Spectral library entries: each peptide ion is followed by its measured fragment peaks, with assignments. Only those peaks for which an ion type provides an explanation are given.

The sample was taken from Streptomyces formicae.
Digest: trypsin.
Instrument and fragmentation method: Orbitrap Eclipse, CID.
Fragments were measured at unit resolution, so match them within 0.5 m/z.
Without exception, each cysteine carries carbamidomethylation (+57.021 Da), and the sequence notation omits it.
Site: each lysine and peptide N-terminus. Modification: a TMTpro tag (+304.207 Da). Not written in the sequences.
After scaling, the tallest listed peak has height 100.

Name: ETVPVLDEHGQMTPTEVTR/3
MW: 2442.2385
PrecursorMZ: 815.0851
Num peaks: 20
629.3 60 y_11²⁺
634.4 81 b_3
662.8 54 b_9²⁺
691.3 30 b_10²⁺
693.2 37 y_12²⁺
702.3 84 y_6
703.3 32 y_6 iso1
755.5 71 b_11²⁺
803.4 61 y_7
804.5 20 y_7 iso1
905.9 21 y_16²⁺
934.4 44 y_8
935.3 34 y_8 iso1
1058.6 100 b_7
1059.6 41 b_7 iso1
1062.6 38 y_9
1063.5 20 y_9 iso1
1119.5 91 y_10
1135.5 57 b_18²⁺
1187.7 31 b_8
Conf.: 99%

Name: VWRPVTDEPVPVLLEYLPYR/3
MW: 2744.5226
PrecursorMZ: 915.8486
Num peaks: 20
435.2 12 y_3
579.8 100 b_7²⁺
644.2 43 b_8²⁺
692.9 20 b_9²⁺
711.4 27 y_5
712.2 13 y_5 iso1
742.8 54 b_10²⁺
840.4 33 y_6
897.4 26 b_13²⁺
953.5 26 y_7
1018.5 35 b_15²⁺
1066.5 18 y_8
1156.6 23 b_17²⁺
1165.6 11 y_9
1172.1 19 y_19²⁺
1262.6 52 y_10
1287.7 15 b_8
1458.8 36 y_12
1483.8 21 b_10
1587.8 36 y_13
Conf.: 99%